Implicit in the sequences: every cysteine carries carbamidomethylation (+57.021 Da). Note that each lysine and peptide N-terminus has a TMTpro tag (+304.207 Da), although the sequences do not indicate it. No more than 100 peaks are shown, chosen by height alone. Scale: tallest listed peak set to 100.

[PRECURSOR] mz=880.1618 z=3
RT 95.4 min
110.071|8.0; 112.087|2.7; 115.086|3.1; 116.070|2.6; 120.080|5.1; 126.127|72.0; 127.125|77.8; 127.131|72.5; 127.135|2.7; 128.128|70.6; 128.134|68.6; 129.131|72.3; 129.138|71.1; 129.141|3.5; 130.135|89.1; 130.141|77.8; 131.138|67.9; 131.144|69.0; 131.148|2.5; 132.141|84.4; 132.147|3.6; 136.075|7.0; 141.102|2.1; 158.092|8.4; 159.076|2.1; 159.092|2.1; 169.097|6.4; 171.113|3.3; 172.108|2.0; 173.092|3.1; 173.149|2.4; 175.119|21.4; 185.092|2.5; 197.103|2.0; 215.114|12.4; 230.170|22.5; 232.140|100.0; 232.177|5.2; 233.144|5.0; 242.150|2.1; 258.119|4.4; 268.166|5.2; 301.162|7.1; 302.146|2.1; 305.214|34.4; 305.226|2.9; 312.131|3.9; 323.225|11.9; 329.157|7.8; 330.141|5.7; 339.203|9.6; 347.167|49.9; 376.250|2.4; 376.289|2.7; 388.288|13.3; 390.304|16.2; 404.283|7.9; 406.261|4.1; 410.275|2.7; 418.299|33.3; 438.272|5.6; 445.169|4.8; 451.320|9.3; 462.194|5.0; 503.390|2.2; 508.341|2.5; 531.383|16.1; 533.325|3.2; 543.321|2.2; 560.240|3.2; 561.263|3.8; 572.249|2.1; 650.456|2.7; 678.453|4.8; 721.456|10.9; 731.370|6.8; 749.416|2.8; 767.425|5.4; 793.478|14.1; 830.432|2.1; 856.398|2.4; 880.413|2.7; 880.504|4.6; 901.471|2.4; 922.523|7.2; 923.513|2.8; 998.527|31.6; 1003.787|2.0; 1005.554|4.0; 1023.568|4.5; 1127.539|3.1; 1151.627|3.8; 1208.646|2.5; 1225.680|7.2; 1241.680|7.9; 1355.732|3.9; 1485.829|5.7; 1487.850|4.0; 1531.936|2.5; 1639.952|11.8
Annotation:
175.12 → y1 +R
232.14 → y2 +G
347.17 → y3 +N[+0.9840]
462.19 → y4 +D
561.26 → y5 +V
731.37 → y7 +AV
830.43 → y8 +V
901.47 → y9 +A
998.53 → y10 +P
1487.85 → y12 +GK
418.30 → b1 +L
531.38 → b2 +L
678.45 → b3 +F
793.48 → b4 +D
922.52 → b5 +E
1023.57 → b6 +T
1151.63 → b7 +Q
1208.65 → b8 +G
158.09 → y1-NH3
215.11 → y2-NH3
329.16 → y3-H2O
330.14 → y3-NH3
445.17 → y4-NH3
1005.55 → b6-H2O
390.30 → a1
503.39 → a2
650.46 → a3
141.10 → internal-PA-CO
169.10 → internal-PA
171.11 → internal-AV
242.15 → internal-AVA
268.17 → internal-PAV
339.20 → internal-PAVA
438.27 → internal-PAVAV
112.09 → imm R-NH3
120.08 → imm F
305.21 → intact tag
126.13 → reporter ion
127.13 → reporter ion
127.13 → reporter ion
127.14 → reporter ion
128.13 → reporter ion
128.13 → reporter ion
129.13 → reporter ion
129.14 → reporter ion
129.14 → reporter ion
130.14 → reporter ion
130.14 → reporter ion
131.14 → reporter ion
131.14 → reporter ion
131.15 → reporter ion
132.14 → reporter ion
132.15 → reporter ion
233.14 → y2 isotope
Candidates:
#1 LLFDETQGKPAVAVVDN[+0.9840]GR (confidence 99%)
Mods: deamidation on N17
Formula: C105[13C]14H194N26[15N]4O36
Precursor error: +0.5 ppm
Intensity explained: 86%
Bonds covered: 17 of 18
Protein match: Structural maintenance of chromosomes flexible hinge domain-containing protein 1 (Smchd1, Q6P5D8)
Residues: 169-187
Neutral mass: 2637.464 Da
Residues the ladder does not order: A13-V14

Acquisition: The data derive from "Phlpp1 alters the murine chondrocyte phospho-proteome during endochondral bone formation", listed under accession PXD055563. The biological source of the sample is Mus musculus. Experimental condition: material: chondrocytes; extract: total protein (unenriched); fraction: 08. For digestion, trypsin was used. Tandem mass spectra were obtained on Orbitrap Fusion Lumos.